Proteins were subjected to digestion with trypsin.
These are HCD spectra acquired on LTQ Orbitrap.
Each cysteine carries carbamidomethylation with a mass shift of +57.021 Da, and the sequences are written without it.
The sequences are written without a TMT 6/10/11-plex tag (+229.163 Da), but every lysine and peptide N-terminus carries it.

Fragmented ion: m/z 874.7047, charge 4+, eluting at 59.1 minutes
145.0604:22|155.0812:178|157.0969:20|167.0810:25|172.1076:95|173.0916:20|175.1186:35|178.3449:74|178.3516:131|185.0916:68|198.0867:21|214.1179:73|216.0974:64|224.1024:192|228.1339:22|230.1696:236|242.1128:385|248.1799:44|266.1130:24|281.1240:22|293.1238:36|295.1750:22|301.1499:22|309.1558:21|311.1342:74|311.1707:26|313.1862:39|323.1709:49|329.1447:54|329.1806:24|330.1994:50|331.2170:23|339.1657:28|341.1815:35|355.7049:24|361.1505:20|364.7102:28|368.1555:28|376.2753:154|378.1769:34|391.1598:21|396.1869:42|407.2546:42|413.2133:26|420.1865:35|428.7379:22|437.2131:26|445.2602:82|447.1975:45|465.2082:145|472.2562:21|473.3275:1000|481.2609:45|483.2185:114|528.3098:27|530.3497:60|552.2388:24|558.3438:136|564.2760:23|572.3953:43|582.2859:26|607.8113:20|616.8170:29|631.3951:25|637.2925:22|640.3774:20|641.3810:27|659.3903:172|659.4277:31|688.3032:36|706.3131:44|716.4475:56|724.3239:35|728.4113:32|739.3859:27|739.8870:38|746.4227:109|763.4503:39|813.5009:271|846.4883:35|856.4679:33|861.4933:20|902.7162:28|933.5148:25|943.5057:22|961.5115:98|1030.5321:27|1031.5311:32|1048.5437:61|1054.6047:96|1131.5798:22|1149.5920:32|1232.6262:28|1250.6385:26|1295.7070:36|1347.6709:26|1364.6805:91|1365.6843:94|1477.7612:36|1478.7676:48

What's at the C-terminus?
Lysine, written K.

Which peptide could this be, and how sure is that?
{"TNLTSQSSTTNLPGSPGSPGSPGSPGSPGSVPK": 0.99}

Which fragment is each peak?
473.33 y2; 242.11 int PGS; 813.50 y6; 230.17 tag ion; 224.10 int PGS-H2O; 155.08 int PG; 659.39 b4; 376.28 y1; 558.34 b3; 483.22 int PGSPGS; 746.42 b5; 961.51 b7; 1054.60 y9; 1365.68 b11 13C; 1364.68 b11; 445.26 b2; 185.09 int SP; 216.10 int SQ; 1048.54 b8; 530.35 a3; 716.45 y5; 329.14 int SPGS; 1478.77 b12 13C; 572.40 y3; 396.19 int PGSPG; 407.25 y6++; 1295.71 y12; 1477.76 b12; 341.18 int PGSV; 856.47 b6-H2O; 1031.53 b8-H2O 13C; 728.41 b5-H2O; 1149.59 b9; 659.43 y4; 339.17 int PGSP; 1232.63 b10-H2O; 641.38 b4-H2O; 1030.53 b8-H2O; 1250.64 b10; 311.17 int NLT-H2O; 631.40 a4; 167.08 int SP-H2O; 933.51 a7; 329.18 int NLT; 331.22 b1; 228.13 int NL; 1131.58 b9-H2O; 145.06 int GS; 943.51 b7-H2O; 198.09 int SQ-H2O; 157.10 int SP-CO

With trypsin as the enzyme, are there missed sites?
No missed sites.

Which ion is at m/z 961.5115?
The annotation at m/z 961.5115 is b7, which stands for the first 7 residues (TNLTSQS), charge 1+.